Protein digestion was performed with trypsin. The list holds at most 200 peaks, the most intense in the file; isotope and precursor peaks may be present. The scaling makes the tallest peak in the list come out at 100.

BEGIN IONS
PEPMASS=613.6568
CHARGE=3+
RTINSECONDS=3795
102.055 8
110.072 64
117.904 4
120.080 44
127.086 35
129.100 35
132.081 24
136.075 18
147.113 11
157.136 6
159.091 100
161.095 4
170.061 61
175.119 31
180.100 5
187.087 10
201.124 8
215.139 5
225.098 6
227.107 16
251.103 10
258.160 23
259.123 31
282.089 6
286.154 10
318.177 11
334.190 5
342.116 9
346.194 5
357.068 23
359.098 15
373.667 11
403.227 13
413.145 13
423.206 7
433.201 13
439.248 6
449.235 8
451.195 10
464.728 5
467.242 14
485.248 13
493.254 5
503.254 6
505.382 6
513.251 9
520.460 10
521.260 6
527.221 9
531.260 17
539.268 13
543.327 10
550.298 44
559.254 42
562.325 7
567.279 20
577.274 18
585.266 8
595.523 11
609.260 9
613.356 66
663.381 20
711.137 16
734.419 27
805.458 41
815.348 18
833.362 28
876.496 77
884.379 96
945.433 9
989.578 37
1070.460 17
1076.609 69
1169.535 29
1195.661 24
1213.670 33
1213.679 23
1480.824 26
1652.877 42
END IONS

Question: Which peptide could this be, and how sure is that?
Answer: WGDAPVHSIAAALFLDR, 0.99

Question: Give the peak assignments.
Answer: 110.072: Imm-H, 120.080: Imm-F, 159.091: Imm-W, 175.119: y1, 201.124: int SI, 225.098: int HS, 334.190: int PVH, 403.227: y3, 527.221: b5, 550.298: y4, 663.381: y5, 734.419: y6, 805.458: y7, 876.496: y8, 989.578: y9, 1076.609: y10, 1195.661: y11-H2O, 1213.670: y11, 1480.824: y14, 1652.877: y16

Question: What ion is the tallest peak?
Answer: m/z 159.091 = Imm-W; the immonium ion of tryptophan.

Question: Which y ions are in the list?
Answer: y1, y3, y4, y5, y6, y7, y8, y9, y10, y11, y14 and y16.

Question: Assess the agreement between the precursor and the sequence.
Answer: The calculated value is m/z 613.6564, and the resulting error is +0.6 ppm.

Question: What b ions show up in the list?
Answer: b5.